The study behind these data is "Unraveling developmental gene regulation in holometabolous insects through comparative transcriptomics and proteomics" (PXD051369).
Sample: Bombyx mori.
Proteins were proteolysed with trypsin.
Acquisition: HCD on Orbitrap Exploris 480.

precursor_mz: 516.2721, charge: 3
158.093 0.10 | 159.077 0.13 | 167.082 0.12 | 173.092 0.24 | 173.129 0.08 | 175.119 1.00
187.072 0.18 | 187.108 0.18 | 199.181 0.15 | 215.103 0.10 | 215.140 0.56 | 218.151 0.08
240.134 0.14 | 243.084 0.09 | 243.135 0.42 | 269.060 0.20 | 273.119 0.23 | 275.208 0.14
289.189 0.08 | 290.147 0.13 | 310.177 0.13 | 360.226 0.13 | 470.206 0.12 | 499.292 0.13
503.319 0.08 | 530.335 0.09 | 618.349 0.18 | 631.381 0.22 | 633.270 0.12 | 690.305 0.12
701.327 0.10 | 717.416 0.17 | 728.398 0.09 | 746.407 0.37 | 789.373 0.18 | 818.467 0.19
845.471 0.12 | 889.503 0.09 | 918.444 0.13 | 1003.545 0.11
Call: LETAENATVDVEKK [near certain, 99%]
Modifications: none
Calculated mass: 1545.7886 Da
Precursor error: +3.8 ppm
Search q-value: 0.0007
Observed mass: 1545.794 Da
Stretches of unproven order: L1-E2, T3-E5, V11-E12
Annotation:
215.140,a2
243.135,b2
275.208,y2
503.319,y4
618.349,y5
717.416,y6
818.467,y7
889.503,y8
1003.545,y9